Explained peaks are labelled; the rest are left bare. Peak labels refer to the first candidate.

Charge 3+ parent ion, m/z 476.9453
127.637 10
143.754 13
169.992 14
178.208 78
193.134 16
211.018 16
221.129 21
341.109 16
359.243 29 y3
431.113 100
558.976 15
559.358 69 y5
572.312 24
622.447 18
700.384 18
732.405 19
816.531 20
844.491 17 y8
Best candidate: GAPVFLDVASILAR (60%) / other (40%)

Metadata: Species in the dataset: Spodoptera frugiperda and Trichoplusia ni. Recorded for this sample: strain: High Five; material: cells; extract: tryptic peptides, high pH reversed-phase prefractionated; method: MaxQuant Andromeda peak list, HCD FTMS. Peptides were generated by digestion with trypsin. Multiply charged fragments may be listed at their singly charged m/z, since the data were charge-deconvoluted.